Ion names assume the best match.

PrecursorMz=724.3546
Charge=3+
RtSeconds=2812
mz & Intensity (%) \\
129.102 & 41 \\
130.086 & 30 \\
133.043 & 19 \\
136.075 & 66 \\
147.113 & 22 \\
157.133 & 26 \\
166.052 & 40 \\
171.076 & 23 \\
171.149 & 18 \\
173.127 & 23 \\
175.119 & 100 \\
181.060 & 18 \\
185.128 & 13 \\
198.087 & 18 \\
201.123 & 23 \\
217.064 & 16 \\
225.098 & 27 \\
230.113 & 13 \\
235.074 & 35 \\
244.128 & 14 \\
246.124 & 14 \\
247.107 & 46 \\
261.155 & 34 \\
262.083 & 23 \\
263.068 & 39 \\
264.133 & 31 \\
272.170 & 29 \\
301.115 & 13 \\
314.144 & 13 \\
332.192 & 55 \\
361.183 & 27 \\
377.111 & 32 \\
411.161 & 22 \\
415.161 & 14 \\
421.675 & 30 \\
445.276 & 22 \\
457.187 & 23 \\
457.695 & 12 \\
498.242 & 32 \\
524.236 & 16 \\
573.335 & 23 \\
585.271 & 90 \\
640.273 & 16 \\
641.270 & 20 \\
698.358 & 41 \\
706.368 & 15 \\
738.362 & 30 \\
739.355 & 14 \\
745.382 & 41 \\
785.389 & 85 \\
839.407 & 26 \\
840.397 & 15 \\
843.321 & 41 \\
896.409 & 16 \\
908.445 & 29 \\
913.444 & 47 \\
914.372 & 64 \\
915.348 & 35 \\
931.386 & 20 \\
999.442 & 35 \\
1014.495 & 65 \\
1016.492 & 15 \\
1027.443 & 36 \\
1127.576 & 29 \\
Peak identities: y1 at 175.119; y3 at 361.183; y4 at 498.242; y5 at 585.271; y6 at 698.358; y7 at 785.389; y8 at 913.444; y9 at 1014.495; y10 at 1127.576; b9 at 931.386; y8-NH3 at 896.409; b6-NH3 at 641.270; b8-NH3 at 843.321; b8-H2O(2+) at 421.675; b9-NH3 at 914.372; b9-H2O(2+) at 457.187; b10-NH3 at 1027.443; a2 at 264.133; AI-CO internal at 157.133; SI-CO internal at 173.127; AI internal at 185.128; SI internal at 201.123; HS internal at 225.098; TQ internal at 230.113; AHSD internal at 411.161; imm. Y at 136.075
Sequence: QYGTAHSDAILTQSISHADR
Confidence: 0.99
Share of listed intensity explained: 51%
Observed mass: 2170.042 Da
Probable second peptide in the scan: NM[Oxidation]NYYGDGAIANK (2+), giving y1 at 147.113; y2 at 261.155; b2 at 262.083; y3 at 332.192; y4 at 445.276; y6 at 573.335; y8 at 745.382; y9 at 908.445

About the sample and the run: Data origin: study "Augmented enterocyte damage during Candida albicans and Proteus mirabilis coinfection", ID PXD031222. Organisms in this study: Candida albicans and Proteus mirabilis HI4320. The sample: strain: HI4320; medium: KBM cell culture medium; treatment: none (unconditioned medium); time: 5 h. Proteolysis was carried out with trypsin. Instrument = Q Exactive HF.